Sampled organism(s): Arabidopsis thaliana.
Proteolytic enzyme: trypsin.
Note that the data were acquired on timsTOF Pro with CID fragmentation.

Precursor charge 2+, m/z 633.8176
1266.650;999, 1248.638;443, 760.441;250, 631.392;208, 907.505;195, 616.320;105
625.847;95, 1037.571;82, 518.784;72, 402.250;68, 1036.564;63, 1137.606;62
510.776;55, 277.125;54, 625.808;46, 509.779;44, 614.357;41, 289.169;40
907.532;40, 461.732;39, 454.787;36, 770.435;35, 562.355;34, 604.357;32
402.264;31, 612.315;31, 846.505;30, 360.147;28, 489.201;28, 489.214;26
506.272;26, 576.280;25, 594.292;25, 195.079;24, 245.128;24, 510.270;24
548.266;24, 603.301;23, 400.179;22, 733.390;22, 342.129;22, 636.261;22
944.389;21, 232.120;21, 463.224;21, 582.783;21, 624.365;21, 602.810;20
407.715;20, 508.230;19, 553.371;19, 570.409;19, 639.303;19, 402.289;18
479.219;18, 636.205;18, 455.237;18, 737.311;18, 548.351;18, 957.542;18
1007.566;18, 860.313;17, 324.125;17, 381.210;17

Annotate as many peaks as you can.
y2 +NR (289.169), y3 +L (402.250), y5 +TK (631.392), y6 +E (760.441), y7 +F (907.505), y8 +E (1036.564), y8^2 (518.784), y9 +T (1137.606), b3 +ETE (360.147), b5 +FE (636.261), b6 +T (737.311), y5-NH3 (614.357), y8-H2O^2 (509.779), y8-NH3^2 (510.270), b3-H2O (342.129), b4-H2O (489.201), prec (1266.650), y8+i (1037.571)

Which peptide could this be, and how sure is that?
{"ETEFETKLNR": "99%"}